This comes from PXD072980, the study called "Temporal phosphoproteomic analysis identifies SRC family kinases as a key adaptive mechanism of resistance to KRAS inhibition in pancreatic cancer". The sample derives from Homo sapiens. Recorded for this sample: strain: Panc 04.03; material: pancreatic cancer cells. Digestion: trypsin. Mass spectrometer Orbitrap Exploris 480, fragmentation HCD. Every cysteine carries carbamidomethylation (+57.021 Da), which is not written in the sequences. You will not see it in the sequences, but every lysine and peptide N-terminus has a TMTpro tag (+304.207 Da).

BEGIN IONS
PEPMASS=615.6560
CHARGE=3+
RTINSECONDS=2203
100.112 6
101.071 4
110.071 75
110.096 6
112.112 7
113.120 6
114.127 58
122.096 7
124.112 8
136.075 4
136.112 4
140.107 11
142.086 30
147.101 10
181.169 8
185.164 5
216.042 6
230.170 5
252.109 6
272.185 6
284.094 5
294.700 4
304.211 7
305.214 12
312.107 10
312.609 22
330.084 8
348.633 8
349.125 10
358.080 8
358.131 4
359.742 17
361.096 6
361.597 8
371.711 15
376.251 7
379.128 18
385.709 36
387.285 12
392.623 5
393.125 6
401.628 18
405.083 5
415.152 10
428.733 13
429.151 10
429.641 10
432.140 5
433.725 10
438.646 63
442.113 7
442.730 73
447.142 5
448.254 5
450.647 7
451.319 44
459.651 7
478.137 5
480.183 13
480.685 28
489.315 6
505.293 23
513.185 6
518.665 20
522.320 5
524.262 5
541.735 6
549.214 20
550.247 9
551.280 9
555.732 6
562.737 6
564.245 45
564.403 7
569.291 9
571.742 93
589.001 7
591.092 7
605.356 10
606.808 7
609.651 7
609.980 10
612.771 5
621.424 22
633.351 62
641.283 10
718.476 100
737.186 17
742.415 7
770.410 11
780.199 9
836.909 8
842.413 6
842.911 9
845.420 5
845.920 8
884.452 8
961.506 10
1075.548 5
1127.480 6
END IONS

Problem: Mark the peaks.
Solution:
451.32 → y1
564.40 → y2
621.42 → y3
718.48 → y4
359.74 → y4^2+
961.51 → y5
1075.55 → y6
606.81 → y7^2+
376.25 → b1
505.29 → b2
633.35 → b3
770.41 → b4
385.71 → b4^2+
884.45 → b5
442.73 → b5^2+
1127.48 → b6
564.25 → b6^2+
612.77 → b7^2+
641.28 → b8^2+
433.73 → b5-18^2+
555.73 → b6-17^2+
605.36 → a3
742.42 → a4
609.65 → prec-18^3+
609.98 → prec-17^3+
252.11 → int. HN
330.08 → int. NY[+79.9663]-28
358.08 → int. NY[+79.9663]
101.07 → imm Q
110.07 → imm H
136.08 → imm Y
216.04 → imm Y(ph)
305.21 → whole tag

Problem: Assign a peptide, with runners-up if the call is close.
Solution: AEQHNY[+79.9663]PGIK
Confidence in the match: firm, 99%

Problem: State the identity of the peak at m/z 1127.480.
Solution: That's b6 at m/z 1127.480, in other words the first 6 residues (AEQHNY), charge 1+.

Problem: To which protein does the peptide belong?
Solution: Cytoskeleton-associated protein 2-like (CKAP2L, Q8IYA6), residues 654 to 663.

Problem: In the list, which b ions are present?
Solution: b1, b2, b3, b4, b5, b6, b7 and b8.